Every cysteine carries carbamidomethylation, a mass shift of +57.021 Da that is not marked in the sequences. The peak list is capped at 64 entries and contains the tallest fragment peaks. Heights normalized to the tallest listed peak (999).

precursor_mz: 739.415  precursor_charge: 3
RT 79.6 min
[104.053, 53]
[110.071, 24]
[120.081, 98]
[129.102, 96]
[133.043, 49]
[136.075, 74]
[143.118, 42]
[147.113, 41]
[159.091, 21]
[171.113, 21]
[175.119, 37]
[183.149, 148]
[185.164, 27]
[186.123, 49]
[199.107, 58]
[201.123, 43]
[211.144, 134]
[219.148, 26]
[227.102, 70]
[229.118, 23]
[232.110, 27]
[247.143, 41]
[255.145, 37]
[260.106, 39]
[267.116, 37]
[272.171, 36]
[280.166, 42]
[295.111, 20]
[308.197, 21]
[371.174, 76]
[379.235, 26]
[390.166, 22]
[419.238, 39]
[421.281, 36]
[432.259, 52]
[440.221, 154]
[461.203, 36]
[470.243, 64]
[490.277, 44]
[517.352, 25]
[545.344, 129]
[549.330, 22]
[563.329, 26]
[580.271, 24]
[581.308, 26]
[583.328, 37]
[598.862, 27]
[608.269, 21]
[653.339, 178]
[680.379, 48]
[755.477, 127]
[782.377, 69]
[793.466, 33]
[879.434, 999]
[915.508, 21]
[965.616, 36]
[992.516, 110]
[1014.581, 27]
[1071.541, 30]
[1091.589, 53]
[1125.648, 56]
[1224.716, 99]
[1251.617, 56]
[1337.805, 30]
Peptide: GKFVLPLPICVIPEYAFPR
Probability: 99%
Close rivals: n/a
Mods: only the fixed ones
Chemical formula: C108H166N24O24S
From protein: Ankyrin repeat and EF-hand domain-containing protein 1 (ANKEF1, Q9NU02)
Protein positions: 427-445
Species: Homo sapiens
Observed mass: 2215.223 Da
Order not shown by the fragments: G1-K2, F3-V4, P6-L7, P8-I9
Fragment ions: 879.434 y7 | 653.339 y5 | 440.221 y7++ | 183.149 internal LP-CO | 211.144 internal LP | 545.344 b5 | 755.477 b7 | 992.516 y8 | 1224.716 b11 | 120.081 imm. F | 371.174 internal PIC | 136.075 imm. Y | 227.102 internal PE | 782.377 y6 | 470.243 internal PICV | 199.107 internal PE-CO | 1125.648 b10 | 1251.617 y10 | 1091.589 y9 | 432.259 b4 | 133.043 imm. C(cam) | 186.123 b2 | 680.379 internal PLPICV | 490.277 y4 | 247.143 internal FV | 260.106 internal CV | 419.238 y3 | 255.145 y2-NH3 | 583.328 internal PICVI | 175.119 y1 | 272.171 y2 | 461.203 internal PEYA | 965.616 b9 | 421.281 internal LPLP | 1337.805 b12 | 232.110 internal CV-CO | 581.308 internal PLPIC | 219.148 internal FV-CO | 563.329 b10++ | 517.352 a5 | 390.166 internal PEY | 608.269 internal PEYAF | 308.197 internal PLP

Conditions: Sample organism: Homo sapiens. Sample conditions: material: ejaculated spermatozoa. Proteins were proteolysed with trypsin. The peptide ions were fragmented by HCD.